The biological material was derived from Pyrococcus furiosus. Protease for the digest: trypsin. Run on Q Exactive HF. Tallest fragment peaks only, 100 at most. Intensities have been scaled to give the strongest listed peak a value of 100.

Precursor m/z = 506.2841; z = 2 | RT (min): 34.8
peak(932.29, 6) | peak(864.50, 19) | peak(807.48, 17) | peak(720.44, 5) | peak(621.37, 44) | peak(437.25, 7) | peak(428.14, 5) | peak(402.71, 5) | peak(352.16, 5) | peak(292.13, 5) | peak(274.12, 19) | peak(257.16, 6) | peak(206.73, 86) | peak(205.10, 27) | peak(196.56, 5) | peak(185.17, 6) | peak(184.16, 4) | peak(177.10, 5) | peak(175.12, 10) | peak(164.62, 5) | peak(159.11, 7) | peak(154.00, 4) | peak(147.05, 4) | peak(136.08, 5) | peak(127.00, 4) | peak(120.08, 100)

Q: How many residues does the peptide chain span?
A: It has 9 residues.

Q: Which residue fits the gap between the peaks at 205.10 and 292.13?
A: The gap is 87.03, which matches serine (S), residue mass 87.03.

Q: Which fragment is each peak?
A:
120.08 Imm-F
136.08 Imm-Y
175.12 y_1
177.10 a_2
205.10 b_2
257.16 y_2-NH3
274.12 b_3-H2O
292.13 b_3
437.25 y_3
621.37 y_5
720.44 y_6
807.48 y_7
864.50 y_8

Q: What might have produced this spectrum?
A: FGSVIAYVR (0.99)

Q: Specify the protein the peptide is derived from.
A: Indolepyruvate ferredoxin oxidoreductase subunit beta (PF0534, Q8U3D4), residues 48 to 56; it is shared, with other genes numbering 1.